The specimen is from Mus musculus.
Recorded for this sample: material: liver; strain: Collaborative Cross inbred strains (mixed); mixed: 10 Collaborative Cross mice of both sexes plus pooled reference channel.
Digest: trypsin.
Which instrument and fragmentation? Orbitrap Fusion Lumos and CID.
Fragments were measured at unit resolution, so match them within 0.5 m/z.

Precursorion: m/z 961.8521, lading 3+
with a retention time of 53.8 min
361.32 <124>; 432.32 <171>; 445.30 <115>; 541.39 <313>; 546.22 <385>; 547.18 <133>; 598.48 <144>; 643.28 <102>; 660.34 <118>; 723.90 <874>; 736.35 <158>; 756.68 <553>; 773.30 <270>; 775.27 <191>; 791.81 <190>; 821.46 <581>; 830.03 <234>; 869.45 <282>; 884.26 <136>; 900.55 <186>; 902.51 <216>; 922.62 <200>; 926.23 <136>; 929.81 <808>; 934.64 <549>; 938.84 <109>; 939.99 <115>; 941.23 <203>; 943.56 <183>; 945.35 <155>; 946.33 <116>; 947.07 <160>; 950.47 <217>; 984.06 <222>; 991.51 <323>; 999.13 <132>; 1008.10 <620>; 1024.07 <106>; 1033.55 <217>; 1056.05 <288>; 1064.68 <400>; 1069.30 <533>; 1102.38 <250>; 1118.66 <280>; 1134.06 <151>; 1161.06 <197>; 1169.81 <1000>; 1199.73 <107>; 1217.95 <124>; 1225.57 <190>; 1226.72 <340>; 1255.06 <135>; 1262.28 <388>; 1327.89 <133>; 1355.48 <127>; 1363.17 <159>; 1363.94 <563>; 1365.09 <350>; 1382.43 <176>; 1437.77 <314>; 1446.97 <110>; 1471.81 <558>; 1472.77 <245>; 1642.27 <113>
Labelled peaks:
660.34	y4
773.30	y5 +L
902.51	y6 +E
1446.97	y11
723.90	y11(2+)
830.03	y13(2+) +PD
922.62	y16(2+) +GGA
1008.10	y18(2+) +GN
1064.68	y19(2+) +I
1169.81	y21(2+) +PI
1226.72	y22(2+) +N
1262.28	y23(2+) +A
361.32	b1 +[TMT6plex]-M
432.32	b2 +A
546.22	b3 +N
643.28	b4 +P
869.45	b6 +II
1225.57	b11
1437.77	b13 +PD
991.51	b18(2+)
1255.06	b23(2+)
999.13	y18-H2O(2+)
547.18	b3 iso1
First choice: [TMT6plex]-MANPIIGNGGAPDTTARDELGLNK[TMT6plex]
Posterior probability: 99%
Calculated mass: 2882.5326 Da | Mass error: +0.7 ppm | Bonds covered: 13 of 23 | Source protein: Carbamoyl-phosphate synthase [ammonia], mitochondrial (Cps1, Q8C196) | Position in protein: 96-119 | Neutral mass: 2882.534 Da | Specificity: one end was not made by the enzyme | Stretches of unproven order: G7-N8, G9-A11, P12-D13, T14-D18, G21-N23